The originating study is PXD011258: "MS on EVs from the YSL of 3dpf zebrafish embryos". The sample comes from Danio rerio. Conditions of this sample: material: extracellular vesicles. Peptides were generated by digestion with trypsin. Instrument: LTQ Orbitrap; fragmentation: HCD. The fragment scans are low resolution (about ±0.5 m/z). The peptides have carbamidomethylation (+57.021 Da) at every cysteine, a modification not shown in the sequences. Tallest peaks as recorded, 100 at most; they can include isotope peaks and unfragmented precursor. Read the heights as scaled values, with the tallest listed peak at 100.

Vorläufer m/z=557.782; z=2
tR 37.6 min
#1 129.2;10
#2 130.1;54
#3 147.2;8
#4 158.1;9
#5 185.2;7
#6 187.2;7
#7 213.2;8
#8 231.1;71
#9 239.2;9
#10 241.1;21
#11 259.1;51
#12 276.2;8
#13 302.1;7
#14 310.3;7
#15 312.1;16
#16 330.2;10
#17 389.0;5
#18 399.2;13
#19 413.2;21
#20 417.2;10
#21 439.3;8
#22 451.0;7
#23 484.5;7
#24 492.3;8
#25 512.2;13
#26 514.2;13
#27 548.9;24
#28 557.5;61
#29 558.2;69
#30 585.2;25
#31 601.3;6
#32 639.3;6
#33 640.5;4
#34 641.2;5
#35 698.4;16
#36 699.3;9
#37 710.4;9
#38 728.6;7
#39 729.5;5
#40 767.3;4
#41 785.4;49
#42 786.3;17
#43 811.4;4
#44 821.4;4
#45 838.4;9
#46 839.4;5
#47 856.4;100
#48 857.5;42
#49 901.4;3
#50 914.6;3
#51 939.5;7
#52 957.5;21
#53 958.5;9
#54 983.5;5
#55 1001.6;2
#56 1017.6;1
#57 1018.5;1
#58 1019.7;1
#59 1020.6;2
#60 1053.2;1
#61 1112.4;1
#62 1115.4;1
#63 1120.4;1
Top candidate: (+26)-MTASLATHEK [0.80] / none of these [0.20]
Observed mass: 1113.549 Da
Explained peaks:
130.1 a1
147.2 y1
158.1 b1
231.1 a2
241.1 b2-H2O
259.1 b2
276.2 y2
302.1 a3
312.1 b3-H2O
330.2 b3
399.2 b4-H2O
413.2 y3
417.2 b4
512.2 b5-H2O
514.2 y4
548.9 precursor-H2O^2
585.2 y5
601.3 b6
698.4 y6
699.3 y6 isotope
767.3 y7-H2O
785.4 y7
786.3 y7 isotope
811.4 a8
821.4 b8-H2O
838.4 y8-H2O
856.4 y8
857.5 y8 isotope
939.5 y9-H2O
957.5 y9
958.5 y9 isotope